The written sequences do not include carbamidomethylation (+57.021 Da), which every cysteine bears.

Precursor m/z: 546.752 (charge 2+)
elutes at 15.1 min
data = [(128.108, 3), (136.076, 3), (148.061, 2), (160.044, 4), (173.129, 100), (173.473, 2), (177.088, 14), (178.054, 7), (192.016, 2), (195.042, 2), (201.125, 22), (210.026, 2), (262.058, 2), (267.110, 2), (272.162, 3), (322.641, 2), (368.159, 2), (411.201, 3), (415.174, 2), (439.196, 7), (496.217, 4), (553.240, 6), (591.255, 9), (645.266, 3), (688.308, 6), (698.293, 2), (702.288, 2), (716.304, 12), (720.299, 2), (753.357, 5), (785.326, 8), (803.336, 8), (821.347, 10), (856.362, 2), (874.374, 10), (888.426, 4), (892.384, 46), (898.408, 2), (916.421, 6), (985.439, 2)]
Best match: SIATEHGGYSA
Est. probability: 0.99
Mods: none; Elemental formula: C46H69N13O18; Calculated mass: 1091.4884 Da; Matched intensity: 78%; Cleavages seen: 6 of 10; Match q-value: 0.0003; Protein: ATP synthase subunit beta (atpD, Q1Q3H0); Position in protein: 174-184; Measured neutral mass: 1091.489 Da; Termini: one end was not made by the enzyme
Explained peaks: {"imm(Y)": 136.076, "a2": 173.129, "y2": 177.088, "b2": 201.125, "internal-EH": 267.110, "b3": 272.162, "internal-TEH": 368.159, "internal-HGGY": 415.174, "internal-ATEH": 439.196, "y6": 591.255, "y7-18": 702.288, "y7": 720.299, "b8": 753.357, "y8-18": 803.336, "y8": 821.347, "y9-18": 874.374, "a9": 888.426, "y9": 892.384, "b9-18": 898.408, "b9": 916.421, "b10-18": 985.439}

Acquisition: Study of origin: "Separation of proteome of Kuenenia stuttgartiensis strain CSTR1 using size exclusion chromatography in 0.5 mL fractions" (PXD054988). The material is from Candidatus Kuenenia stuttgartensis. Conditions of this sample: run type: fraction series; strain: CSTR1; material: cell extract; extract: size exclusion fraction F18 (0.5 mL); fraction: F18. The proteins underwent trypsin digestion. Spectra from Orbitrap Fusion, fragmentation method HCD.